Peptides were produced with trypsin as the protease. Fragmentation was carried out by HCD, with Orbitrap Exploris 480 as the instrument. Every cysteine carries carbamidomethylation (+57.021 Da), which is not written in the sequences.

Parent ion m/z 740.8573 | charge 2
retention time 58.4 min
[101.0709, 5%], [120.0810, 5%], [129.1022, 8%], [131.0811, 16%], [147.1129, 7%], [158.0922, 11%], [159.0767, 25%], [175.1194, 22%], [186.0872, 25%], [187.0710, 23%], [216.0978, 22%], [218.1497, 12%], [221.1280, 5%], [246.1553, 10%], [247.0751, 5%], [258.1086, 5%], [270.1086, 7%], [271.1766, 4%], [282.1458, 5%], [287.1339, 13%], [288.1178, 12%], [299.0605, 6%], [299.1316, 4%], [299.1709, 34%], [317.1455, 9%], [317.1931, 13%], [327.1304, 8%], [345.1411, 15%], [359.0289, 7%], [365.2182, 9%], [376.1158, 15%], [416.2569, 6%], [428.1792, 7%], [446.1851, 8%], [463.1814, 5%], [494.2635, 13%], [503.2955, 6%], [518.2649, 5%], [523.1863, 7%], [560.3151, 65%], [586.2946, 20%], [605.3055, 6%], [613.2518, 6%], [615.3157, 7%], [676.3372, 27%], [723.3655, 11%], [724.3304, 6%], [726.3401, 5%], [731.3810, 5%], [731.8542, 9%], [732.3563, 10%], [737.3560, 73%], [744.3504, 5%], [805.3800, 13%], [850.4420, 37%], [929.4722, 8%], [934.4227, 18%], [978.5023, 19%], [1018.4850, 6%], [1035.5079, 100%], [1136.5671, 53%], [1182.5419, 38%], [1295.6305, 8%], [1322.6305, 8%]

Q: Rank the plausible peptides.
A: NALFTEEASNTQR (confident, 99%)

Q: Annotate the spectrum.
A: imm Q at 101.0709 | imm F at 120.0810 | a2 at 158.0922 | y1 at 175.1194 | b2 at 186.0872 | int. EAS-H2O at 270.1086 | a3 at 271.1766 | b3-NH3 at 282.1458 | int. EAS at 288.1178 | b3 at 299.1709 | y4 at 518.2649 | y5 at 605.3055 | b6 at 676.3372 | prec-H2O^2 at 731.8542 | prec-NH3^2 at 732.3563 | b7 at 805.3800 | y8 at 934.4227 | y10 at 1182.5419 | y11 at 1295.6305

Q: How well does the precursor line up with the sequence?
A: The error is +3.1 ppm relative to the theoretical m/z of 740.8550.

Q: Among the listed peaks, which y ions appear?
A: y1, y4, y5, y8, y10 and y11.

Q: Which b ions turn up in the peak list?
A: b2, b3, b6 and b7.

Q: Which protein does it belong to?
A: Probable MCP type chemoreceptor (mcpD, Q1MFV1, Rhizobium johnstonii), residues 267 to 279 (shared; other genes: 7).